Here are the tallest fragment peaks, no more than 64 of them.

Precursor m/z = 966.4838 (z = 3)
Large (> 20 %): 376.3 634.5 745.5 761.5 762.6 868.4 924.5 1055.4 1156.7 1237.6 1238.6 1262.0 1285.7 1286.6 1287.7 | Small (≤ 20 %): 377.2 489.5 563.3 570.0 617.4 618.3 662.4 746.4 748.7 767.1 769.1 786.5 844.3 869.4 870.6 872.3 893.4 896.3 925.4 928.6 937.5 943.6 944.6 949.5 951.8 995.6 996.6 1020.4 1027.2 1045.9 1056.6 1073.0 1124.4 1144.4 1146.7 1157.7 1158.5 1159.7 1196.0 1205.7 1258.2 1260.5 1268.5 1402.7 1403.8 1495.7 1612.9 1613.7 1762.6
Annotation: 376.3 (y1); 489.5 (y2); 617.4 (y3); 745.5 (y4); 995.6 (y6); 1287.7 (y8); 1402.7 (y9); 1612.9 (y11); 563.3 (b3); 662.4 (b4); 761.5 (b5); 924.5 (b6); 1156.7 (b8); 1285.7 (b9); 1495.7 (b11); 748.7 (b11++); 951.8 (b14++); 1262.0 (b19++); 1196.0 (b18-H2O++); 377.2 (y1 isotope); 618.3 (y3 isotope); 746.4 (y4 isotope); 925.4 (b6 isotope); 1157.7 (b8 isotope); 1286.6 (b9 isotope)
Best match: (tmt)-GFEVVYMTEPIDEYC(triox)VQQLK(tmt) (90%)
Chemical formula: C124[13C]8H203N25[15N]2O41S2; Mass error: +0.5 ppm; Explained intensity: 54%; Order not shown by the fragments: G1-E3, M7-T8, P10-I11, E13-Y14, C15-V16

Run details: Taxon: Homo sapiens. Experimental condition: fraction: 2. Protease: trypsin. Spectra were acquired by CID fragmentation; the instrument was Orbitrap Fusion Lumos. Fragment masses are of low resolution, good to about 0.5 m/z.